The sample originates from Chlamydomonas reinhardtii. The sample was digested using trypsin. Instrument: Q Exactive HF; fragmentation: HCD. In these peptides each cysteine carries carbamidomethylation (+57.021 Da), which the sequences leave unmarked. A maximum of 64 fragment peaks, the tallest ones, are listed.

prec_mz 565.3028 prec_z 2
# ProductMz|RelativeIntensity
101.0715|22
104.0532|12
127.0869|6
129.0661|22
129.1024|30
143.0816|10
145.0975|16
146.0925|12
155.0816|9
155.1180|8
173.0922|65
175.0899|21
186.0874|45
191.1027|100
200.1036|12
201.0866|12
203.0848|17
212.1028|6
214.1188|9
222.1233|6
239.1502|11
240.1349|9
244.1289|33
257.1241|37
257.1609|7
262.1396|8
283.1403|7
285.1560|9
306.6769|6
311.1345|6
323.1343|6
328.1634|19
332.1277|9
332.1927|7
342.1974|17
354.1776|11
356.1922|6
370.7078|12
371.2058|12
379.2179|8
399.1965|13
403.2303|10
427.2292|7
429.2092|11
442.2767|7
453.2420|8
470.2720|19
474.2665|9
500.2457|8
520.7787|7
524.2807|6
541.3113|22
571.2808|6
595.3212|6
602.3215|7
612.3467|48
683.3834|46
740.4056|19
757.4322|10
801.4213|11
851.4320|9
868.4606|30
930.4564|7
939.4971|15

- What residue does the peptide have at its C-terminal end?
  Alanine, A.

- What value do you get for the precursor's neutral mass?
  Neutral mass: 1128.591 Da; formula: (m/z − 1.00728) × 2.

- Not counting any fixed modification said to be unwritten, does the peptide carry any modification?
  Nope.

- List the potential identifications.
  1. KQNVAAAGQATA - confident

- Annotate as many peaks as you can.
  [(101.0715, "imm. Q"), (129.0661, "int(AG)"), (143.0816, "int(AA)"), (173.0922, "y2-H2O"), (186.0874, "int(GQ)"), (191.1027, "y2"), (200.1036, "int(QA)"), (214.1188, "int(NV)"), (239.1502, "b2-H2O"), (240.1349, "b2-NH3"), (244.1289, "y3-H2O"), (257.1241, "int(AGQ)"), (257.1609, "b2"), (262.1396, "y3"), (285.1560, "int(NVA)"), (306.6769, "b6 2+"), (328.1634, "int(AAGQ)"), (342.1974, "b7 2+"), (354.1776, "b3-NH3"), (356.1922, "int(NVAA)"), (370.7078, "b8 2+"), (371.2058, "b3"), (429.2092, "y5-H2O"), (442.2767, "a4"), (453.2420, "b4-NH3"), (470.2720, "b4"), (500.2457, "y6-H2O"), (520.7787, "b11 2+"), (524.2807, "b5-NH3"), (541.3113, "b5"), (571.2808, "y7-H2O"), (595.3212, "b6-NH3"), (612.3467, "b6"), (683.3834, "b7"), (740.4056, "b8"), (851.4320, "b9-NH3"), (868.4606, "b9"), (939.4971, "b10")]

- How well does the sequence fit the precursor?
  Error +2.0 ppm vs. calculated m/z 565.3016.

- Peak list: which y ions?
  y2 and y3.